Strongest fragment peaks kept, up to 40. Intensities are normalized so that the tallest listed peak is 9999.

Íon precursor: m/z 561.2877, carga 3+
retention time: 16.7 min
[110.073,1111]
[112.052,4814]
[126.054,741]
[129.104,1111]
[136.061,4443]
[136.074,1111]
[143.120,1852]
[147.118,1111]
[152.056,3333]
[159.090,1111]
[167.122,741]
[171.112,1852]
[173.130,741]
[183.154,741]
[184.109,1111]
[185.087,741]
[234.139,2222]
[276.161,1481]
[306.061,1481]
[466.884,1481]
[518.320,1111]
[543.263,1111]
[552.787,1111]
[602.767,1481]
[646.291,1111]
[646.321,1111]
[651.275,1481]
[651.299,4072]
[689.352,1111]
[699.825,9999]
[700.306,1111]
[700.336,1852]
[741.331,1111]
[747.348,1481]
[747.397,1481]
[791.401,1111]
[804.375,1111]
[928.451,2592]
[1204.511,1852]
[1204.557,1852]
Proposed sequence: AVIPPPSSEDKPDDSK
Certainty: strong
Formula: C72H116N18O28 | Matched intensity: 39% | Cleavages seen: 6 of 15 | Observed mass: 1680.841 Da
Peak labels: {"129.104": "y1-H2O", "143.120": "a2", "171.112": "b2", "466.884": "y13+++", "552.787": "b11-NH3++", "602.767": "y11++", "651.299": "y12++", "689.352": "y6", "699.825": "y13++", "747.348": "y14-H2O++", "804.375": "y7", "1204.511": "y11"}

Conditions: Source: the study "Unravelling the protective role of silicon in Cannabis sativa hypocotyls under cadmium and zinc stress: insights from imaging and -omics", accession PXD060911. The sample comes from Cannabis sativa. The sample: material: hypocotyl; treatment: control. Enzymatic digestion was performed using trypsin. Which instrument and fragmentation? TripleTOF 6600 and CID.